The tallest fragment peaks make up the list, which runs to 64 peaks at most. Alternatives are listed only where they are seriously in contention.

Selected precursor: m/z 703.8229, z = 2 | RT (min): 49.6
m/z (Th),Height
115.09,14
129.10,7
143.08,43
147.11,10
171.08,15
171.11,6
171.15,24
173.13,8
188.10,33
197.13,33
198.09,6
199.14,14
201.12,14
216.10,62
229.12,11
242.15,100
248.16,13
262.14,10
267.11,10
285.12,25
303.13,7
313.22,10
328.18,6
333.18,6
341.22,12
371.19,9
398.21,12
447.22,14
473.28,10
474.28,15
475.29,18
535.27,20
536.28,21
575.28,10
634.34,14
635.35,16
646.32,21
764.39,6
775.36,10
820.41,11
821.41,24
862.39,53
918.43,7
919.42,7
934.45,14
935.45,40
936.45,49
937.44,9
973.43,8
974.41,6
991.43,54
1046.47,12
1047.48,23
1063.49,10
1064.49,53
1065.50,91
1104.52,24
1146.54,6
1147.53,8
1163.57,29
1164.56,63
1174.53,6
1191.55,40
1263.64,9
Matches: {"NTSLESEAQNADK": "99%"}
Modified residues: none; Bonds covered: 11 of 12
Fragment ions:
y1-H2O: 129.10
y1: 147.11
a2: 188.10
b2-H2O: 198.09
b2: 216.10
y2: 262.14
b3-H2O: 285.12
b3: 303.13
y3: 333.18
b4-H2O: 398.21
y4: 447.22
y5: 575.28
y6: 646.32
y7: 775.36
y8: 862.39
y9-H2O: 973.43
y9-NH3: 974.41
y9: 991.43
y10: 1104.52
y11-NH3: 1174.53
y11: 1191.55

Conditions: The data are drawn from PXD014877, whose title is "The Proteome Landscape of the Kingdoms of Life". Protein digestion was performed with trypsin. Spectra were recorded on Q Exactive using HCD fragmentation.